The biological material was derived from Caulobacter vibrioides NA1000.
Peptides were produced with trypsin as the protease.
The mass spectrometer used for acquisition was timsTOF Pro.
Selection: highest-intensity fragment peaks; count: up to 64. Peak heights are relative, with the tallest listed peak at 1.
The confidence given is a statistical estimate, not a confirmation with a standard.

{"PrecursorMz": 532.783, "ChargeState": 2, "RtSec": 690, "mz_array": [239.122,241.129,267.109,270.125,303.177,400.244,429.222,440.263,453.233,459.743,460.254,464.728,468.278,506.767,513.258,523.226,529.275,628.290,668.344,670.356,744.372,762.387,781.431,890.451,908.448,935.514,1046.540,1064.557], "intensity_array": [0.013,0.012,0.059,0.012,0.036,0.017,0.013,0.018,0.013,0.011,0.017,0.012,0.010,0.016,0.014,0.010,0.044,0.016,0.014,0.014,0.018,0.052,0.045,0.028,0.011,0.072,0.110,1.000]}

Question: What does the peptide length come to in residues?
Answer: Length: 8 residues.

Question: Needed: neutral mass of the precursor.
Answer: 1063.551 Da, obtained as 2 × (m/z − 1.00728).

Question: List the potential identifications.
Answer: EHLRPEQR
Estimated probability: 99%

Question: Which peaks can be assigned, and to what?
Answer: b2 267.109, y2 303.177, y7-NH3++ 459.743, y4 529.275, y5-NH3 668.344, b6-H2O 744.372, b6 762.387, y6-NH3 781.431, b7 890.451, y7 935.514, parent 1064.557

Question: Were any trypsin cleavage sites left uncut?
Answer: No missed sites.